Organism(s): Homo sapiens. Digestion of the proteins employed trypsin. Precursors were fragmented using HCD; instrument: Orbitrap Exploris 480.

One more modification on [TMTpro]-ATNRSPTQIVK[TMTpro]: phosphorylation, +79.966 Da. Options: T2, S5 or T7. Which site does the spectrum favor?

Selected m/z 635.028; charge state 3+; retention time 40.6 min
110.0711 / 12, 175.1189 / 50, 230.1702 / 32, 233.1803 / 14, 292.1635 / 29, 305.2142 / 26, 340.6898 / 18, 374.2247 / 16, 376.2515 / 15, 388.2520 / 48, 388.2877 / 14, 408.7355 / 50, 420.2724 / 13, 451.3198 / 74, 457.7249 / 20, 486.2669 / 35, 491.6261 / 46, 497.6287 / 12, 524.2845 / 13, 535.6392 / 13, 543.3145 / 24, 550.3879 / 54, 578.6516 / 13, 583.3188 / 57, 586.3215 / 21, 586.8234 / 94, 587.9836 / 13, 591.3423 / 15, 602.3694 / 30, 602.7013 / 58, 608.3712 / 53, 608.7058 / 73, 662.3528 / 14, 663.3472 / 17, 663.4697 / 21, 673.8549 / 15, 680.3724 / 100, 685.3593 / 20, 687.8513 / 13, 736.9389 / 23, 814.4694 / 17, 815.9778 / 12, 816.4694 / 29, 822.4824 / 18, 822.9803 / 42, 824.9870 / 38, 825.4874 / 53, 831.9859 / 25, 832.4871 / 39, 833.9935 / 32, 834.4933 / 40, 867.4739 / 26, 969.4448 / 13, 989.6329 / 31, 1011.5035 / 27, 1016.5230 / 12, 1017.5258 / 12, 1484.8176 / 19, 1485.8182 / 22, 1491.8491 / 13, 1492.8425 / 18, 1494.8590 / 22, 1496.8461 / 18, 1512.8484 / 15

[TMTpro]-ATNRS[Phospho]PTQIVK[TMTpro], with S5 as the site. Take b5 2+ at 457.7249, y6 at 989.6329 and b6 at 1011.5035: this evidence fits S5 and not T7. Take b4 2+ at 374.2247 and b3 at 591.3423: this evidence fits S5 and not T2.

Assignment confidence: 99%
Peak identities: 451.32 = y1; 602.70 = parent-H3PO4 3+ isotope; 550.39 = y2; 408.74 = b5-H3PO4 2+; 989.63 = y6; 602.37 = parent-H3PO4 3+; 816.47 = b5-H3PO4; 1011.50 = b6; 305.21 = cleaved tag; 663.47 = y3; 457.72 = b5 2+; 374.22 = b4 2+; 376.25 = b1; 591.34 = b3